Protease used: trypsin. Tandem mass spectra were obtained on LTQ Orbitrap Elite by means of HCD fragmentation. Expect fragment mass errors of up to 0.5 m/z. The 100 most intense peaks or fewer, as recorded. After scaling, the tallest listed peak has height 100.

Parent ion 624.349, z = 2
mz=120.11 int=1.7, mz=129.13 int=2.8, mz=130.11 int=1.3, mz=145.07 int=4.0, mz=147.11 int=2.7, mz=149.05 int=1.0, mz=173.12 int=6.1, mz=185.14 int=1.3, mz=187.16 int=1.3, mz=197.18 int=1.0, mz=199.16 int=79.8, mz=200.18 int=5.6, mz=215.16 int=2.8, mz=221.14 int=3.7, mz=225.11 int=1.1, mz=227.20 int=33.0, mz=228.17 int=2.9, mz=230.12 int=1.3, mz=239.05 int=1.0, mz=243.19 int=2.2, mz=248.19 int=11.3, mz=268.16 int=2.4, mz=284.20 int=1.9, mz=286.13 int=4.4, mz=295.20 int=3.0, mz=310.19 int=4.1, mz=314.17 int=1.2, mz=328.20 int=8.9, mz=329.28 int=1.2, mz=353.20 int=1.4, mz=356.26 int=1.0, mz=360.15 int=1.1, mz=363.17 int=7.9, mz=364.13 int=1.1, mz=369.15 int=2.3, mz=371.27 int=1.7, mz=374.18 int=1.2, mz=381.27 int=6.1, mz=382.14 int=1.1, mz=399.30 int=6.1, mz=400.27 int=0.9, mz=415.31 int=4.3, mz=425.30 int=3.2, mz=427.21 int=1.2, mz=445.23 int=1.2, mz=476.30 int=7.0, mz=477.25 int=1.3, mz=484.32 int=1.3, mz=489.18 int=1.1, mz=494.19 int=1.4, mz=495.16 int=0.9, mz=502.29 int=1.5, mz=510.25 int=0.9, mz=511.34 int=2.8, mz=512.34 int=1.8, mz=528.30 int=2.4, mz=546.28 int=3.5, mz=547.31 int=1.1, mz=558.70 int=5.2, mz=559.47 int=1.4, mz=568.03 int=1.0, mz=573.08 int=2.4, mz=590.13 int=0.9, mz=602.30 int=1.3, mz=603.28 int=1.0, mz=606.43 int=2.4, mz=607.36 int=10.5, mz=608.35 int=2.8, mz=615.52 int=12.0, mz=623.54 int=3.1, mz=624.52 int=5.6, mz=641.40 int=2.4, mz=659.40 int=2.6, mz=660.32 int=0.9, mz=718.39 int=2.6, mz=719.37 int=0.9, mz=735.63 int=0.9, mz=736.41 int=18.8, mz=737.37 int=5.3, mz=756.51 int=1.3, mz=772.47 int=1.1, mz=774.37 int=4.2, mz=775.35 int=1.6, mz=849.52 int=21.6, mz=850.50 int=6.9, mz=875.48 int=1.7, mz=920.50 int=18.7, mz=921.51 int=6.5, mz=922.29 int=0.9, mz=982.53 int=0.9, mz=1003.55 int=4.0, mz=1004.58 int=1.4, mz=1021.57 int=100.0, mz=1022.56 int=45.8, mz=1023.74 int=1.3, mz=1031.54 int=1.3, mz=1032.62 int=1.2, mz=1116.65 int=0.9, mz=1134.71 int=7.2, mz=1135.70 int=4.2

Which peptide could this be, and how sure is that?
#1 IITALEMLDTK - confident, 99%

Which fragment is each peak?
1021.57 is y9, 199.16 is a2, 1022.56 is y9 isotope, 227.20 is b2, 849.52 is y7, 736.41 is y6, 920.50 is y8, 615.52 is p-H2O^2, 248.19 is y2, 607.36 is y5, 328.20 is b3, 363.17 is y3, 1134.71 is y10, 476.30 is y4, 850.50 is y7 isotope, 921.51 is y8 isotope, 399.30 is b4, 381.27 is b4-H2O, 737.37 is y6 isotope, 1135.70 is y10 isotope, 310.19 is b3-H2O, 1003.55 is y9-H2O, 425.30 is y7^2, 511.34 is y9^2, 129.13 is y1-H2O, 608.35 is y5 isotope, 147.11 is y1, 718.39 is y6-H2O, 641.40 is b6, 477.25 is y4 isotope, 382.14 is b4-H2O isotope, 364.13 is y3 isotope, 400.27 is b4 isotope

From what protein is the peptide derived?
Carboxyl transferase (Ccel_1738, B8I2U6, Ruminiclostridium cellulolyticum), residues 492 to 502.

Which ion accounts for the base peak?
The peak at m/z 1021.57 is the ion y9, which here means the last 9 residues (TALEMLDTK), charge 1+.

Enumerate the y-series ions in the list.
y1, y2, y3, y4, y5, y6, y7, y8, y9 and y10.

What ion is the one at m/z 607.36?
mz=607.36; ion=y5; description=the last 5 residues (MLDTK), charge 1+